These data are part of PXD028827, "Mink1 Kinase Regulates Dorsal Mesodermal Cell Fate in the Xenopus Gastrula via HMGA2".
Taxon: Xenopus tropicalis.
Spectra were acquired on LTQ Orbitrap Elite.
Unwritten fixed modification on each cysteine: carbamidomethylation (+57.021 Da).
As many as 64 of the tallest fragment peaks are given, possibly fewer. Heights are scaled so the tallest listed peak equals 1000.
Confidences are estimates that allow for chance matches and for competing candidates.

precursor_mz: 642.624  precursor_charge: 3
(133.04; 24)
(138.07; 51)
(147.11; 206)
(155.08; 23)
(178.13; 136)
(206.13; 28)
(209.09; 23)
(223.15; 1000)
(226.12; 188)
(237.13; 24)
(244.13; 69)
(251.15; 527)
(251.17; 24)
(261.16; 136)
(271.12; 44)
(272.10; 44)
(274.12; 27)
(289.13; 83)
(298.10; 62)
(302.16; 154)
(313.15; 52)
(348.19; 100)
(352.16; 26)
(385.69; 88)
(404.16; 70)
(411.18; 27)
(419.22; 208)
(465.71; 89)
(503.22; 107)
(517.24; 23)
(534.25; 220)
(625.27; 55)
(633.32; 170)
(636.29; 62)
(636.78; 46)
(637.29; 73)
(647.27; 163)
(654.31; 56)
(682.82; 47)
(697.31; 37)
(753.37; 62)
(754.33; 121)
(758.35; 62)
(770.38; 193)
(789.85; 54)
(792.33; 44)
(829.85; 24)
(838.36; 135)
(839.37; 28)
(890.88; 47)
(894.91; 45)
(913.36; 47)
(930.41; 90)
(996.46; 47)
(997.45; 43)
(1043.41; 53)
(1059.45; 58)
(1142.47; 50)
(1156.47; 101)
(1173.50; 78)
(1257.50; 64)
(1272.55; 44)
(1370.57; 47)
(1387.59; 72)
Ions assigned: immonium C(cam) (133.04), y1 (147.11), a2 (223.15), internal-HV (237.13), y2-NH3 (244.13), b2 (251.15), y2 (261.16), internal-IC (274.12), internal-CK (289.13), internal-CH (298.10), y3 (348.19), internal-HVD (352.16), y7^2 (385.69), internal-CKD (404.16), b3 (411.18), y4 (419.22), y8^2 (465.71), internal-CKDV (503.22), internal-ICKD (517.24), y5 (534.25), y6 (633.32), b5-H2O (636.29), y11^2 (636.78), b10^2 (647.27), b5 (654.31), b6 (753.37), b12^2 (754.33), y13^2 (758.35), y7 (770.38), b13^2 (789.85), y14-NH3^2 (829.85), y14^2 (838.36), y15^2 (894.91), y8 (930.41), b8 (996.46), b8 13C (997.45), y9 (1059.45), b9 (1156.47), y10 (1173.50), y11 (1272.55), y12-NH3 (1370.57), y12 (1387.59)
Proposed sequence: HICKDVNECHVDASNK, secure, 99%
PTMs: only the fixed ones
Theoretical neutral mass: 1924.8520 Da
Matched intensity: 79%
Neutral mass: 1924.850 Da